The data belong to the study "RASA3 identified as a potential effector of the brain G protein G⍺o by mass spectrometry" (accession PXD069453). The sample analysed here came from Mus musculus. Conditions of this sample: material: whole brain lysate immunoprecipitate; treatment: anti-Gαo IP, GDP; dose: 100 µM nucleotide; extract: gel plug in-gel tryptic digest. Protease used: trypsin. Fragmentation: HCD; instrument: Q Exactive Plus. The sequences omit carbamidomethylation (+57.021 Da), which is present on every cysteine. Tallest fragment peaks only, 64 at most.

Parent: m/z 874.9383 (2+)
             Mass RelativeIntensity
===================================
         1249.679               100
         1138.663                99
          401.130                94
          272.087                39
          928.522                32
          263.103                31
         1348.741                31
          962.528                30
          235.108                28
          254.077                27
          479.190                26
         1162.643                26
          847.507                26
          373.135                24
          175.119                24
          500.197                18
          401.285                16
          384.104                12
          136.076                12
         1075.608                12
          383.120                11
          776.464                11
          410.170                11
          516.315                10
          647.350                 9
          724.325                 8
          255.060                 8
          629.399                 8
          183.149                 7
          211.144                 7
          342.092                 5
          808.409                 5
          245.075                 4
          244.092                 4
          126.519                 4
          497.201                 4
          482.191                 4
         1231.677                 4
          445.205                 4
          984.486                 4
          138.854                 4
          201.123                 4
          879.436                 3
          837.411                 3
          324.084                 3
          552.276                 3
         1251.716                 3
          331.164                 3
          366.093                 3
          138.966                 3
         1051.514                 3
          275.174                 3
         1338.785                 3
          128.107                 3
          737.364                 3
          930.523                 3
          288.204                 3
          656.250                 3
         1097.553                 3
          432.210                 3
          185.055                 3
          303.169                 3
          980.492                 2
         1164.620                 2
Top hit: (ac)-NDEVSSLDAFLDLIR, 70%
Observed mass: 1747.862 Da
Matched peaks: y1 175.119, y2 288.204, y3 401.285, y4 516.315, y5 629.399, y6 776.464, y7 847.507, y8 962.528, y9 1075.608, y10 1162.643, y11 1249.679, y12 1348.741, b2 272.087, b3 401.130, b4 500.197, y11-H2O 1231.677, b2-H2O 254.077, b2-NH3 255.060, b3-H2O 383.120, b3-NH3 384.104, b4-H2O 482.191, b6-H2O 656.250, a2 244.092, a3 373.135, internal-SL 201.123, internal-DE 245.075